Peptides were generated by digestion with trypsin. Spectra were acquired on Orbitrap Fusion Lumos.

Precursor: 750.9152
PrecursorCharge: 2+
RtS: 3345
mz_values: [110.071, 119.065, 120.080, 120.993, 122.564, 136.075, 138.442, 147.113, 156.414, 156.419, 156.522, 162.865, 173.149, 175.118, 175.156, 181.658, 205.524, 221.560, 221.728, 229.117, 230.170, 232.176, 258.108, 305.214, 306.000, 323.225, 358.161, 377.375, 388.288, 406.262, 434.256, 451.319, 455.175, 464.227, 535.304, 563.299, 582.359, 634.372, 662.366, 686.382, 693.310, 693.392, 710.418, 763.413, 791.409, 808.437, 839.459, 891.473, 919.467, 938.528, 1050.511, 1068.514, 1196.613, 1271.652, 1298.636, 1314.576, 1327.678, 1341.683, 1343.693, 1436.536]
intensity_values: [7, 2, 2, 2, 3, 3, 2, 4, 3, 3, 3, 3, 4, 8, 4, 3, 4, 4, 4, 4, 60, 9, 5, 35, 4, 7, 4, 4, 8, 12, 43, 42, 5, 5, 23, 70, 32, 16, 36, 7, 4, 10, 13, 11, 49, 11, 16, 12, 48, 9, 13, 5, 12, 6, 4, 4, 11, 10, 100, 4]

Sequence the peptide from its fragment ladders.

The precursor, m/z 750.9152 with charge state 2+, has neutral mass 1499.816 Da.

y ladder, read from the C-terminal end, beginning with water plus a proton (19.018):
y1 451.319: +432.301 = K(+304.21)
y2 582.359: +131.040 = M
y3 710.418: +128.059 = Q
y4 839.459: +129.041 = E
y5 938.528: +99.069 = V
Intact peptide (MH+) less the final y ion: 562.30 = maybe E + E, after taking off the terminal +304.21

b series (read from the N-terminus; start 1.007, a proton):
b1 434.256: +433.249 = E with the terminal +304.21
b2 563.299: +129.043 = E
b3 662.366: +99.067 = V
b4 791.409: +129.043 = E
b5 919.467: +128.058 = Q
b6 1050.511: +131.044 = M
Last b ion to MH+ minus water: 432.30 = K(+304.21)

Match = (+304.21)-EEVEQMK(+304.21), mass (calc.) = 1499.815 Da.

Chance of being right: 99%
Peaks accounted for: 229.117 -> int(EV), 258.108 -> int(EQ), 305.214 -> tag ion, 358.161 -> int(EVE), 406.262 -> a1, 434.256 -> b1, 451.319 -> y1, 535.304 -> a2, 563.299 -> b2, 582.359 -> y2, 634.372 -> a3, 662.366 -> b3, 693.392 -> y3-NH3, 710.418 -> y3, 763.413 -> a4, 791.409 -> b4, 839.459 -> y4, 891.473 -> a5, 919.467 -> b5, 938.528 -> y5, 1050.511 -> b6